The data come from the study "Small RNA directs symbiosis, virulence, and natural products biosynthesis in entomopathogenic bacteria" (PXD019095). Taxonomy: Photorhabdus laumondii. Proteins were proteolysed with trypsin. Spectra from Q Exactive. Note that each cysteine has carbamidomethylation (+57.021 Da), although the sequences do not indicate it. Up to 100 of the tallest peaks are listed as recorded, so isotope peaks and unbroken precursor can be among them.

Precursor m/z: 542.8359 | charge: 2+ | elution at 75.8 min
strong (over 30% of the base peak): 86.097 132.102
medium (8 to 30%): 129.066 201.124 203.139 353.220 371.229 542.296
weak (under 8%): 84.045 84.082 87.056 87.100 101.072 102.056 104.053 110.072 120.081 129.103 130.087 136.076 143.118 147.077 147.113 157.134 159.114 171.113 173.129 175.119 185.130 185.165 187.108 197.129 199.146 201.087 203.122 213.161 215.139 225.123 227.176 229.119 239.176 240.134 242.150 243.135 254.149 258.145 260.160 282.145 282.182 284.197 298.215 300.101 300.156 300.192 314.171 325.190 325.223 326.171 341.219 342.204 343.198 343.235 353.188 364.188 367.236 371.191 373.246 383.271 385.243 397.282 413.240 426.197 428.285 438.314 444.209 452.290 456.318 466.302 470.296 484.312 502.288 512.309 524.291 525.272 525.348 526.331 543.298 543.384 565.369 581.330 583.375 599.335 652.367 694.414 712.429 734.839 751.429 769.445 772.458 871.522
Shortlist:
1. LSVALVELGAL | 0.99
Modified residues: none | Formula: C50H89N11O15 | Calculated mass: 1083.6540 Da | Precursor error: +3.0 ppm | Share of listed intensity explained: 72% | Bonds covered: 9 of 10 | Source protein: PTS ascorbate transporter subunit IIB (GPY51_04545, A0A6L9JJS8) | Neutral mass: 1083.657 Da
Peak assignments: imm. E-H2O at 84.045; imm. L/I at 86.097; imm. L/I isotope at 87.100; internal-GA-CO at 101.072; imm. E at 102.056; internal-GA at 129.066; y1+ at 132.102; internal-VA-CO at 143.118; internal-SV-CO at 159.114; internal-VA at 171.113; a2+ at 173.129; y2-H2O+ at 185.130; internal-LV-CO at 185.165; internal-SV at 187.108; b2+ at 201.124; y2+ at 203.139; internal-LV at 213.161; internal-EL-CO at 215.139; internal-EL-H2O at 225.123; internal-VE at 229.119; internal-SVA-H2O at 240.134; y3-H2O+ at 242.150; internal-EL at 243.135; internal-SVA at 258.145; y3+ at 260.160; internal-ELG-H2O at 282.145; b3-H2O+ at 282.182; internal-VAL at 284.197; internal-ELG at 300.156; b3+ at 300.192; internal-LVE at 342.204; a4+ at 343.235; b4-H2O+ at 353.220; internal-ELGA at 371.191; b4+ at 371.229; y4+ at 373.246; internal-VALV at 383.271; internal-ALVE at 413.240; a5+ at 456.318; b5-H2O+ at 466.302; b5+ at 484.312; y5+ at 502.288; b6-H2O+ at 565.369; b7-H2O+ at 694.414; b7+ at 712.429